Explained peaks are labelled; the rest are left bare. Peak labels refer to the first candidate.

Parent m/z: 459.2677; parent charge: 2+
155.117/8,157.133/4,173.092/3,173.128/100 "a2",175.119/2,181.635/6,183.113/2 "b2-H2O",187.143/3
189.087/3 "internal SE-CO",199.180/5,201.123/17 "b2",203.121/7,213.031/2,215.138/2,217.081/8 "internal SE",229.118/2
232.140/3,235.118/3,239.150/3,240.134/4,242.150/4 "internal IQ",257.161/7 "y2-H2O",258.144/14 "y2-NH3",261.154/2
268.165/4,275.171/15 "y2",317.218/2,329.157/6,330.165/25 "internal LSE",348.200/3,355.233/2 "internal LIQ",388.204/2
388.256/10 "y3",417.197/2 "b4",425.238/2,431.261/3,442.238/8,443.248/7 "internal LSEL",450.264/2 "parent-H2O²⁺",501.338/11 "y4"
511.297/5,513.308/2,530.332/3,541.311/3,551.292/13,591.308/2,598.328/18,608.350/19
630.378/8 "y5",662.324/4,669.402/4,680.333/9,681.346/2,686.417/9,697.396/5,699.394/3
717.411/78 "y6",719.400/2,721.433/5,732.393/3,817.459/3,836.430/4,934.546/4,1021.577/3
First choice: SLSELIQK
Assignment confidence: 99%
Mods: none | Precursor error: -2.3 ppm | Matched intensity: 59% | Bond coverage: 5 of 7 | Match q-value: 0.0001 | Protein: Vacuolar protein sorting-associated protein 8 (VPS8, P39702) | Species: Saccharomyces cerevisiae | Observed mass: 916.521 Da
Likely also present: VMGVVNIGK, charge 2, m/z 458.77; its peaks: y3 317.218, y4 431.261, y5 530.332, y7 686.417, y8 817.459

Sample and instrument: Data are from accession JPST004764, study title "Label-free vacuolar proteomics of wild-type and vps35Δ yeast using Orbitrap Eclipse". Sample from Saccharomyces cerevisiae. The study asks which proteins, especially retromer cargoes, accumulate in the vacuole when the retromer subunit Vps35 is missing. Vacuoles were isolated from wild-type and vps35 deletion budding yeast grown to stationary phase and compared by label-free proteomics. Conditions of this sample: strain: BY4741; material: isolated vacuoles; genotype: vps35 deletion; time: stationary phase. Proteolysis: trypsin. Fragmentation by HCD; spectra measured on Orbitrap Eclipse.